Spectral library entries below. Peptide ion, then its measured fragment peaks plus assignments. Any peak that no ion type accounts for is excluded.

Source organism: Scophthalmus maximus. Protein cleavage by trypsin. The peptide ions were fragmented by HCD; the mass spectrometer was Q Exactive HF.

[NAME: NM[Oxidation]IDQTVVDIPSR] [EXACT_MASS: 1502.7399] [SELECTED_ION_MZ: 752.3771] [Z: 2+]
m/e,Int.,ion
175.12,7,y1
198.09,11,b2-CH4SO
245.06,9,b2-NH3
262.09,100,b2
311.17,8,b3-CH4SO
359.20,77,y3
375.17,15,b3
472.29,43,y4
490.20,12,b4
587.32,28,y5
618.25,5,b5
686.38,37,y6
701.29,4,b6-H2O
702.28,5,b6-NH3
719.30,5,b6
743.87,4,parent-NH3++
744.37,4,parent-NH3++ isotope
785.45,28,y7
800.36,5,b7-H2O
818.37,6,b7
886.50,35,y8
997.54,9,y9-NH3
1014.56,24,y9
1032.47,4,b9
1111.57,5,y10-H2O
1112.57,6,y10-NH3
1129.58,65,y10
1225.65,4,y11-NH3
1242.67,46,y11
Estimated confidence: 99%

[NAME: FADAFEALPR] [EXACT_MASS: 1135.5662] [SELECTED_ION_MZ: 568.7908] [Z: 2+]
m/e,Int.,ion
120.08,100,immonium F
159.08,3,internal-AD-CO
175.12,8,y1
187.07,2,internal-AD
191.12,40,a2
219.11,24,b2
255.15,6,y2-NH3
258.11,3,internal-ADA
272.17,16,y2
334.14,30,b3
348.16,2,internal-AFE
377.18,4,a4
385.26,7,y3
405.18,7,b4
456.29,21,y4
585.34,32,y5
732.40,40,y6
803.44,24,y7
918.47,63,y8
989.51,22,y9
Estimated confidence: 99%

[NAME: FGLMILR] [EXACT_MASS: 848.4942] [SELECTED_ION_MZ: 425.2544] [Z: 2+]
m/e,Int.,ion
120.08,100,immonium F
175.12,10,y1
177.10,10,a2
205.10,18,b2
217.14,4,internal-LM-CO
245.13,3,internal-LM
266.67,1,y4++
271.18,4,y2-NH3
288.20,7,y2
302.15,2,internal-GLM
318.18,8,b3
358.22,1,internal-LMI
401.29,20,y3
532.33,53,y4
645.41,25,y5
702.43,69,y6
Estimated confidence: 99%

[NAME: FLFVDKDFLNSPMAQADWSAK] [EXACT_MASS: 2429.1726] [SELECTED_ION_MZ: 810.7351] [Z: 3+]
m/e,Int.,ion
120.08,100,immonium F
129.10,27,y1-H2O
147.11,20,y1
159.09,16,immonium W
200.14,26,y2-H2O
228.13,18,internal-LN
233.16,71,a2
261.16,39,b2
491.26,19,y4
552.76,46,y10++
677.32,24,y6
805.38,30,y7
865.43,18,b7
876.42,40,y8
1007.46,28,y9
1012.51,27,b8
1085.52,19,y19++
1104.52,58,y10
1125.58,16,b9
1305.59,18,y12
Estimated confidence: 99%